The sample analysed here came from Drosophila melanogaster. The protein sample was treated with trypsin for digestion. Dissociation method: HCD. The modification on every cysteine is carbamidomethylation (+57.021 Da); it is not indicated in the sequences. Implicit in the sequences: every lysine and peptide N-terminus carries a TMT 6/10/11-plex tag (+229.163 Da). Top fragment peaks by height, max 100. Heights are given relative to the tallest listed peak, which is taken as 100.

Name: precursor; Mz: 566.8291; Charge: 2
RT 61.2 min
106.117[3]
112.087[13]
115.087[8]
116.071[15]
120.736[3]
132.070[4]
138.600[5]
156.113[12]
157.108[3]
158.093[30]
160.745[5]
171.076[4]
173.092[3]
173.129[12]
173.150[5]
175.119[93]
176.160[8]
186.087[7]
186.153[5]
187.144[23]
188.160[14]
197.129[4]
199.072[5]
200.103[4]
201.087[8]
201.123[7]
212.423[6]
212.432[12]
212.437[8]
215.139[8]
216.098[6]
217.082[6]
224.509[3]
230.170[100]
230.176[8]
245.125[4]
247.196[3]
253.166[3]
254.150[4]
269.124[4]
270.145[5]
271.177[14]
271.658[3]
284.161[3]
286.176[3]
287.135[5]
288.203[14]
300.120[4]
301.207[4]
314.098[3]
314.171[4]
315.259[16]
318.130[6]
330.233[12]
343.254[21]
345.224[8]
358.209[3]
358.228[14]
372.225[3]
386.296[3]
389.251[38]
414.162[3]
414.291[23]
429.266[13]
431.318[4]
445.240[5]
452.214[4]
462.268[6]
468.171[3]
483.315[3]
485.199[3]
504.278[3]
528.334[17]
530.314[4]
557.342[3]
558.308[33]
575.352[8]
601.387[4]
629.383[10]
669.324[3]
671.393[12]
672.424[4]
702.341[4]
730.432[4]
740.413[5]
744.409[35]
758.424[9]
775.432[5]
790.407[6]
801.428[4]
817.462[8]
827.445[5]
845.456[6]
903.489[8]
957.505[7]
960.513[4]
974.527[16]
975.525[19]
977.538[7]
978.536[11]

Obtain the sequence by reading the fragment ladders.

Neutral precursor mass: 1131.644 Da, from m/z 566.8291 at charge 2+.

The y series goes from the C-terminus, and its starting value is water plus a proton (19.018):
y1 175.119: +156.101 = R
y2 288.203: +113.084 = L/I
y3 389.251: +101.048 = T
y4 504.278: +115.027 = D
y? 790.407: +286.129 = an open gap
Between the last y ion and the whole peptide (MH+): 342.24 = L/I with the terminal +229.16

b series | from N-terminus | start H+ (1.007):
b1 343.254: +342.247 = L/I with the terminal +229.16
b2 414.291: +71.037 = A
b3 528.334: +114.043 = N
b4 629.383: +101.049 = T
b5 744.409: +115.026 = D
b6 845.456: +101.047 = T
Step from the final b ion to the whole peptide (MH+ - H2O): 269.18 = a gap consistent with L/I + R

The matching peptide is LANTDTIR; 1131.645 Da is its calculated mass. Note that the steps do not separate L from I.

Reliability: 0.95
Peak annotations:
tag ion: 230.170
y1: 175.119
y3: 389.251
b5: 744.409
y1-NH3: 158.093
b2: 414.291
b1: 343.254
b3: 528.334
a1: 315.259
y2: 288.203
y2-NH3: 271.177
R-NH3 immonium: 112.087
b4: 629.383
a6: 817.462
b6: 845.456
int. TDT: 318.130
y7: 790.407
int. ANT: 287.135
b6-H2O: 827.445
y6-NH3: 702.341
int. ANT-H2O: 269.124
int. TDT-H2O: 300.120
a4: 601.387
y1-H2O: 157.108
a2: 386.296
y3-NH3: 372.225
y4: 504.278
Another precursor seems to contribute: QAEISSLR, 2+, precursor 566.83. Ions: b2 429.266, y4 462.268, b3 558.308, y5 575.352, b4 671.393, b5 758.424, y7 775.432